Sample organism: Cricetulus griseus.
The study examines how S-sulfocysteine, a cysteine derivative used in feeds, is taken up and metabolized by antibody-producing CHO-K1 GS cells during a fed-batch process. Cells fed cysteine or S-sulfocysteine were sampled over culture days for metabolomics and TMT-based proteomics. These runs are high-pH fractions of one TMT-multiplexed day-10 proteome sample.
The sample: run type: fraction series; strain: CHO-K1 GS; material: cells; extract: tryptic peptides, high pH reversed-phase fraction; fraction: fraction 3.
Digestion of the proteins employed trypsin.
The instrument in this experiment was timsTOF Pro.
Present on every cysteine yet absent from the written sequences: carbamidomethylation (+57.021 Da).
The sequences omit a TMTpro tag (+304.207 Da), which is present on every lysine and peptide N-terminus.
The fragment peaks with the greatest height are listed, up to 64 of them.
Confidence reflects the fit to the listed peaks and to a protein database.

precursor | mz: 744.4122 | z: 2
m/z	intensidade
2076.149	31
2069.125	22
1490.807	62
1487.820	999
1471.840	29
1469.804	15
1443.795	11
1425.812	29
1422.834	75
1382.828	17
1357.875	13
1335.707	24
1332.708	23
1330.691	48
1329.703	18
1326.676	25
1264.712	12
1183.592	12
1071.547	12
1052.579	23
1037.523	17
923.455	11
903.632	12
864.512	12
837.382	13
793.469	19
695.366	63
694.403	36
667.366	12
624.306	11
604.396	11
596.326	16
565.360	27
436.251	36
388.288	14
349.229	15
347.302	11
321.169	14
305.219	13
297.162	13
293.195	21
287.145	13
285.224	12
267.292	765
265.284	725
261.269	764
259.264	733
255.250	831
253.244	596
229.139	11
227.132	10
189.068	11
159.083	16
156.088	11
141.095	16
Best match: MGMAVENK [75%]
Ion assignments: {"436.251": "b1", "565.360": "y2", "596.326": "a3", "624.306": "b3", "694.403": "y3", "695.366": "b4", "793.469": "y4", "864.512": "y5", "923.455": "b6", "1037.523": "b7", "1052.579": "y7", "1487.820": "parent"}